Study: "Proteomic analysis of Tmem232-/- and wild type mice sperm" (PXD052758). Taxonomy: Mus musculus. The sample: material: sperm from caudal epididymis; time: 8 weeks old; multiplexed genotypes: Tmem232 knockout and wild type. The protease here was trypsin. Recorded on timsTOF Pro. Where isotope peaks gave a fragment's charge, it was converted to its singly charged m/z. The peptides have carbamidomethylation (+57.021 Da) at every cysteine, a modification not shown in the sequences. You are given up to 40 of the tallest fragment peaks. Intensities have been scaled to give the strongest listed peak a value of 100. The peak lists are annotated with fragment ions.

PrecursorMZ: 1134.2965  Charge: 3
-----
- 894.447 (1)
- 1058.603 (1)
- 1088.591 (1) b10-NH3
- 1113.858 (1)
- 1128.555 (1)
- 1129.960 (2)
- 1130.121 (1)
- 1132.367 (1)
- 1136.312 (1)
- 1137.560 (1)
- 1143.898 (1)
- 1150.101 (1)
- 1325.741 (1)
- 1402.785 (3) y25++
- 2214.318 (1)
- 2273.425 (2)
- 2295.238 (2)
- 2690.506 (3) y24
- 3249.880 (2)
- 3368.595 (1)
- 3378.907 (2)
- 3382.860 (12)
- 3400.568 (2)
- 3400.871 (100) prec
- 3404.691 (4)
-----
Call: QVIQQNPALLPALLQQLGQENPQLLQQISR with a sodium ion in place of a proton (+21.982 Da); the site is not settled
Probability correct: 35%
Not ruled out: something else (confidence 65%)